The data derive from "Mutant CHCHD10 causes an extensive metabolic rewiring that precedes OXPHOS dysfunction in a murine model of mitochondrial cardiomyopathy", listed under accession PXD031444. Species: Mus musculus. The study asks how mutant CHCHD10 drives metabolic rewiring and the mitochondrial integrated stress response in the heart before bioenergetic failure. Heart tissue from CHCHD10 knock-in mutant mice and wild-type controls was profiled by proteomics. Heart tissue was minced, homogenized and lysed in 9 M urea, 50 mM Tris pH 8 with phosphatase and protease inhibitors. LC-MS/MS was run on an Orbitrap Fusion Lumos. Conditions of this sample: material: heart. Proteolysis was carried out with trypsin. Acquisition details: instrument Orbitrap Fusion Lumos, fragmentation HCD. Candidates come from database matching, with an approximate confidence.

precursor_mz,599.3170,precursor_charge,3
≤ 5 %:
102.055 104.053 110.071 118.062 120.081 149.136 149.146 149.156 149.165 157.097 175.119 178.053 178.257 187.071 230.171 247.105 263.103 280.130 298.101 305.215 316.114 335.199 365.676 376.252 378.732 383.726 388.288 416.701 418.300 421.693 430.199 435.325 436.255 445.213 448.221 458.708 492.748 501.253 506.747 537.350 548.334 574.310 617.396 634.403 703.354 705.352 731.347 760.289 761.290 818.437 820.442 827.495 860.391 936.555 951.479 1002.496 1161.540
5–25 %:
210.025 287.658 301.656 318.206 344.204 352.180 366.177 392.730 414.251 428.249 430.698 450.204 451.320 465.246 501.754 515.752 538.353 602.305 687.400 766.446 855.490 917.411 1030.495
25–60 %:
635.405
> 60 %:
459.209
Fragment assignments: 102.055 (E immonium), 104.053 (M immonium), 110.071 (H immonium), 187.071 (internal-EG), 298.101 (internal-EEG-H2O), 301.656 (b2^2), 305.215 (cleaved tag), 316.114 (internal-EEG), 318.206 (y3^2), 366.177 (b3^2), 383.726 (y4^2), 421.693 (b4-H2O^2), 430.698 (b4^2), 450.204 (b5-H2O^2), 451.320 (y1), 459.209 (b5^2), 465.246 (b1), 506.747 (b6-H2O^2), 515.752 (b6^2), 538.353 (y2), 574.310 (a2), 602.305 (b2), 617.396 (y3-H2O), 635.405 (y3), 703.354 (a3), 731.347 (b3), 766.446 (y4), 860.391 (b4), 917.411 (b5), 936.555 (y6), 1002.496 (a6), 1030.495 (b6), 1161.540 (b7)
Likeliest peptide: (tmtpro)-C(cam)HEEGLMPSK(tmtpro) (0.99)
PTMs: a TMTpro tag on the N-terminus, carbamidomethylation on C1 and a TMTpro tag on K10
Molecular formula: C64[13C]14H128N16[15N]4O23S2
Precursor mass error: +2.1 ppm
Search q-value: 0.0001